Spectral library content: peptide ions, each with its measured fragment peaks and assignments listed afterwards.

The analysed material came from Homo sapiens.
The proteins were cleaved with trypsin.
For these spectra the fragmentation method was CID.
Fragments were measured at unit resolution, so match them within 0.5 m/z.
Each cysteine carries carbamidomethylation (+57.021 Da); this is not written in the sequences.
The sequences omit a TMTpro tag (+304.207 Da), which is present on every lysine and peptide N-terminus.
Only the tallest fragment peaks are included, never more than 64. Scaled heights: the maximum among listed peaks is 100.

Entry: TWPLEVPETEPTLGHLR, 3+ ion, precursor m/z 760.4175
331.1 11
340.3 9
345.4 12
451.4 37
452.5 16
466.3 22
482.3 10 "y_4"
522.5 18
564.6 9 "a_2 or b_7^2"
565.6 16
574.3 8 "b_2-18"
592.5 29 "b_2"
616.7 16
625.4 100 "y_11^2"
626.1 27
669.5 13
673.9 9
678.7 10 "y_6-18"
690.0 16
696.5 12 "y_6"
703.6 9
717.6 8
733.6 97
734.8 17
735.9 10
739.6 20 "y_13^2"
742.5 17
745.5 18
746.8 8
747.9 13
748.8 13
749.7 9
781.8 14
783.6 12
785.3 12
787.7 10
792.9 21 "b_11^2"
793.7 35 "y_7"
794.6 8 "y_7 13C"
802.6 11 "b_4"
807.9 27
809.7 8
818.7 10
822.2 36
849.6 11
858.3 12
872.0 8
878.4 15
895.6 10
896.8 10
899.9 8 "b_13^2"
900.6 10
911.3 9
915.3 15
916.7 9
922.7 10 "y_8"
931.8 34 "b_5"
981.4 39
1030.8 69 "b_6"
1031.8 17 "b_6 13C"
1170.5 19
1199.9 9
1249.9 56 "y_11"
1250.9 15 "y_11 13C"
P(correct): 0.99